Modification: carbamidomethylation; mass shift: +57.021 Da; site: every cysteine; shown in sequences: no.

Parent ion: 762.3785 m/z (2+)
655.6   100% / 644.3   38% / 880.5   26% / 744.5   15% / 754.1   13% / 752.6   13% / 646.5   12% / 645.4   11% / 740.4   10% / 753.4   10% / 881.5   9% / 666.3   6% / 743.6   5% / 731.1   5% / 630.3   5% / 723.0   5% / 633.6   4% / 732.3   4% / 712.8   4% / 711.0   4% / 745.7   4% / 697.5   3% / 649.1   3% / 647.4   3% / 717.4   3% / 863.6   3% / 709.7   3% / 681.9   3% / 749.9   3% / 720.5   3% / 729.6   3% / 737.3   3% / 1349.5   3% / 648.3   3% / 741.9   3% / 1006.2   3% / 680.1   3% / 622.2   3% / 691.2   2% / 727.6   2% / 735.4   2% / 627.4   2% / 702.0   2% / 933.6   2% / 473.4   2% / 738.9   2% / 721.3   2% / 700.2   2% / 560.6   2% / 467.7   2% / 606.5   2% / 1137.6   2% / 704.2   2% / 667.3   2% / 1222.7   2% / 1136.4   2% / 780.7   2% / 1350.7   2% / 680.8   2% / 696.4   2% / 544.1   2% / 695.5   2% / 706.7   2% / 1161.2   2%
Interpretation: VDATALATDGNIGQR with a sodium ion in place of a proton (+21.982 Da); the site is not settled
Assignment confidence: 85%
Source protein: Glycoside hydrolase family 16 protein (M408DRAFT_75317, A0A0C2WEJ9); Species: Serendipita vermifera
Annotated peaks: 473.4 = y4, 627.4 = y6-NH3, 644.3 = y6, 645.4 = y6 isotope, 646.5 = y13-H2O^2+, 655.6 = y13^2+, 712.8 = y14^2+, 743.6 = b8, 753.4 = precursor-H2O^2+, 880.5 = b9, 881.5 = b9 isotope, 1349.5 = b14, 1350.7 = b14 isotope

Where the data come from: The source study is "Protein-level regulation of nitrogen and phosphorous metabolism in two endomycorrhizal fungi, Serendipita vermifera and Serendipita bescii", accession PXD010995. Species: Serendipita vermifera MAFF 305830. Conditions of this sample: method: 2D LC-MS/MS, LTQ Orbitrap. Protease for the digest: trypsin. Low-resolution MS/MS; allow 0.5 m/z on fragment masses.